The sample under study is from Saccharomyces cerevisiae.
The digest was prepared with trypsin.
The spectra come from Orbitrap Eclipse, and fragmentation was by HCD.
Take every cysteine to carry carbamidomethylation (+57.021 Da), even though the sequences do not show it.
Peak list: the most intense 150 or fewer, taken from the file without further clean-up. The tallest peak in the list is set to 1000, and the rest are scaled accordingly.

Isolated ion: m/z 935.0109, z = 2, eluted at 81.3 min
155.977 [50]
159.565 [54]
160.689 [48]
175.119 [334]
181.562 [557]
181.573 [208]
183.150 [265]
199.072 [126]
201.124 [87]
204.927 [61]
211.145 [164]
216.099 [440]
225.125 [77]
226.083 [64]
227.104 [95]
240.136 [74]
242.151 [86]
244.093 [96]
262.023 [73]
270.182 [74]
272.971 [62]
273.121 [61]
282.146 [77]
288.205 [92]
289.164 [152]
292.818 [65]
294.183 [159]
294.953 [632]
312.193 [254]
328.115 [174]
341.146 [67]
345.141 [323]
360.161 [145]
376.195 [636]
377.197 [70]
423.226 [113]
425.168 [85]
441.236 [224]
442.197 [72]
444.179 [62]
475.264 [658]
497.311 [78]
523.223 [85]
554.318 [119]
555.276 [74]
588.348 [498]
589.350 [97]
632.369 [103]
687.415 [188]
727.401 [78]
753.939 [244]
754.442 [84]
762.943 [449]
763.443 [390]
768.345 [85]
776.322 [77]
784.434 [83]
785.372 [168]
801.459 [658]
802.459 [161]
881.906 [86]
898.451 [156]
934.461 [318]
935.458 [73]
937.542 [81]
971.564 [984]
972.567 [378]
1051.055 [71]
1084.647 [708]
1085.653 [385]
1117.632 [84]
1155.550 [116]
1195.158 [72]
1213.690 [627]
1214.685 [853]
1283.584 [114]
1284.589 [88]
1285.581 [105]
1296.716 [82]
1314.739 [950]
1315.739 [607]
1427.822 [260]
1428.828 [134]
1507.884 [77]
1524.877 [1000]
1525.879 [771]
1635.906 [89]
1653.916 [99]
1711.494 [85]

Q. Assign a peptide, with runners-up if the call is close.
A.
* TNEPLTEIK(ac)NVIVSNR (confidence 0.99)

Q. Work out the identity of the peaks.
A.
y1: 175.119
internal PL-CO: 183.150
b2-NH3: 199.072
internal PL: 211.145
b2: 216.099
internal NE-H2O: 226.083
internal EP: 227.104
internal NE: 244.093
y2: 289.164
internal PLT-H2O: 294.183
internal PLT: 312.193
b3-NH3: 328.115
internal NEP: 341.146
b3: 345.141
y3: 376.195
y3 isotope: 377.197
b4-NH3: 425.168
internal EPLT: 441.236
b4: 442.197
y4: 475.264
internal IK(ac)NV: 497.311
internal PLTEI: 554.318
b5: 555.276
y5: 588.348
y5 isotope: 589.350
y6: 687.415
y13-H2O++: 753.939
y13-H2O++ isotope: 754.442
y13++: 762.943
y13++ isotope: 763.443
b7-NH3: 768.345
y7-NH3: 784.434
b7: 785.372
y7: 801.459
y7 isotope: 802.459
b8: 898.451
y8: 971.564
y8 isotope: 972.567
y9: 1084.647
y9 isotope: 1085.653
y10: 1213.690
y10 isotope: 1214.685
y11: 1314.739
y11 isotope: 1315.739
y12: 1427.822
y12 isotope: 1428.828
y13: 1524.877
y13 isotope: 1525.879
y14-H2O: 1635.906
y14: 1653.916

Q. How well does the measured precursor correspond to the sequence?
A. Against the calculated m/z of 935.0074, the error is +3.7 ppm.